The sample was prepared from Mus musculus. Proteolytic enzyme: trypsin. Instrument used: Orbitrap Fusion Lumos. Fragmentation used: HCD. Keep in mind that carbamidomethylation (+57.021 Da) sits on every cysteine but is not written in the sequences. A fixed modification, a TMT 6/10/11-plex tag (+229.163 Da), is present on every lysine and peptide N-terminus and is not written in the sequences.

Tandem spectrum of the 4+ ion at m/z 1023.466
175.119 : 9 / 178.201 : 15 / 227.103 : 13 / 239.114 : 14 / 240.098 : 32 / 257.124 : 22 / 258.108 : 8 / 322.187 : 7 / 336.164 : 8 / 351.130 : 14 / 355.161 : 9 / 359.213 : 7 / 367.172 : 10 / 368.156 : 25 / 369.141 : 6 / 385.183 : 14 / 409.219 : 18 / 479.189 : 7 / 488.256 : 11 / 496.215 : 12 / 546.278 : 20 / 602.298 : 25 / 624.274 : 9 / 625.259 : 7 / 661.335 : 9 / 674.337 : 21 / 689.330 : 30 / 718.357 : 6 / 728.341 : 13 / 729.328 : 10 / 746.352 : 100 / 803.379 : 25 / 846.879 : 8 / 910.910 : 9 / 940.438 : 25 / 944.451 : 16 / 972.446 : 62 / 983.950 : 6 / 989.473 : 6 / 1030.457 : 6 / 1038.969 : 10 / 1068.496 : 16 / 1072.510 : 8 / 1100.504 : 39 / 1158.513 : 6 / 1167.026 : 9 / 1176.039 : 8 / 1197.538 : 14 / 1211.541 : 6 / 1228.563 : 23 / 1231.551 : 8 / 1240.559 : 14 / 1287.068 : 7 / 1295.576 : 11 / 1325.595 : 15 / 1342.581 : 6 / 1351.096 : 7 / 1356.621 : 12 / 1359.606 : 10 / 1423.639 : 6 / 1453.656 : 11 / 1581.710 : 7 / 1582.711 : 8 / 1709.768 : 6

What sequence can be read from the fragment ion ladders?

Taking the precursor at m/z 1023.466 with its charge of 4+, we get a neutral mass of 4089.835 Da.

y series read C-terminus first; origin at water plus a proton (19.018):
y1 175.119: +156.101 = R
y2 322.187: +147.068 = F
y3 409.219: +87.032 = S
y4 546.278: +137.059 = H
y5 674.337: +128.059 = Q
y6 803.379: +129.042 = E
y7 940.438: +137.059 = H
y8 1068.496: +128.058 = Q
y9 1197.538: +129.042 = E
y10 1325.595: +128.057 = Q
y11 1453.656: +128.061 = Q
y12 1581.710: +128.054 = Q
y13 1709.768: +128.058 = Q
From the last y ion up to MH+: 2381.07 = an open gap

b fragments, read from the N-terminus, starting with one proton (1.007):
b1 359.213: +358.206 = E with the terminal +229.16
b2 488.256: +129.043 = E
b3 602.298: +114.042 = N
b4 689.330: +87.032 = S
b5 746.352: +57.022 = G
b7 972.446: +226.094 = maybe E + P; order not shown
b8 1100.504: +128.058 = Q
b9 1228.563: +128.059 = Q
b10 1356.621: +128.058 = Q

The complement of y 1709.768 lies 1025.46 from b 1356.621: an open gap

What the steps support is EENSG[226.094 Da]QQQ[1025.46 Da]QQQQEQHEQHSFR; they leave the rest open.

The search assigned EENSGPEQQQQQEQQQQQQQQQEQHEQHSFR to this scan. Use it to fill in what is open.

The gap of 226.094 is PE, calculated 226.095.
The gap of 1025.46 is QQEQQQQQ, calculated 1025.453.
The peptide's calculated mass is 4089.835 Da.

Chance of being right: 0.99
Explained peaks: b5 = 746.352; b7 = 972.446; b8 = 1100.504; int EQ-H2O = 240.098; b4 = 689.330; y6 = 803.379; b3 = 602.298; y7 = 940.438; b9 = 1228.563; int QQ = 257.124; y5 = 674.337; y4 = 546.278; y3 = 409.219; a7 = 944.451; y8 = 1068.496; y10 = 1325.595; int QQQ = 385.183; y9 = 1197.538; b5-H2O = 728.341; int PE = 227.103; b10 = 1356.621; b2 = 488.256; y20-NH3++ = 1295.576; y11 = 1453.656; y16-NH3++ = 1038.969; y21-NH3++ = 1359.606; b5-NH3 = 729.328; y14-NH3++ = 910.910; int PEQ = 355.161; y18-NH3++ = 1167.026; a4 = 661.335; y1 = 175.119; y12 M+1 = 1582.711; a8 = 1072.510; y13-NH3++ = 846.879; y19-NH3++ = 1231.551; int EQ = 258.108; y12 = 1581.710; y2 = 322.187; b1 = 359.213; y22-NH3++ = 1423.639; a5 = 718.357; y13 = 1709.768; b9-NH3 = 1211.541